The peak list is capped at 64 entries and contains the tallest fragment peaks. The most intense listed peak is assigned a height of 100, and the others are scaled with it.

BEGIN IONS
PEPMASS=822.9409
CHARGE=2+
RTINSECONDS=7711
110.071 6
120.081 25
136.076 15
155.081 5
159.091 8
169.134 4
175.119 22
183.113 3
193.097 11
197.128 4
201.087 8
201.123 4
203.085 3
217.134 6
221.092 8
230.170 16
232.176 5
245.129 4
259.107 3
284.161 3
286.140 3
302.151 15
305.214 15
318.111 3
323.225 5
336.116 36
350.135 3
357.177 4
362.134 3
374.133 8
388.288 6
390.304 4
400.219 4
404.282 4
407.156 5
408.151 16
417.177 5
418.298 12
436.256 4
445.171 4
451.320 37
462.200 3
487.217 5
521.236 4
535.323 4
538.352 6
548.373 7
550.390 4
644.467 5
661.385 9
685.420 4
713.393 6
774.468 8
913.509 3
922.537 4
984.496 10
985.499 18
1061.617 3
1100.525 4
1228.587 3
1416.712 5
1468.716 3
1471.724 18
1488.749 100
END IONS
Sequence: [TMTpro]-LQDLFC[Carbamidomethyl]FLER, 90%
Modifications: a TMTpro tag on the N-terminus and carbamidomethylation on C6 | Formula: C69[13C]7H118N16[15N]2O20S | Calculated monoisotopic mass: 1643.8666 Da | Matched intensity: 18% | Cleavages seen: 4 of 9 | Protein's organism: Mus musculus | Observed mass: 1643.867 Da
Ions assigned:
m/z 175.12: y1
m/z 984.50: y7
m/z 418.30: b1
m/z 661.39: b3
m/z 774.47: b4
m/z 400.22: y3-NH3
m/z 390.30: a1
m/z 120.08: Imm-F
m/z 305.21: tag ion

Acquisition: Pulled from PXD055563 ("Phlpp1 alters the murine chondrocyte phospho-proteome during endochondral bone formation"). The sample was taken from Mus musculus. Experimental condition: material: chondrocytes; extract: total protein (unenriched); fraction: 07. The protease used was trypsin. Mass spectrometer: Orbitrap Fusion Lumos.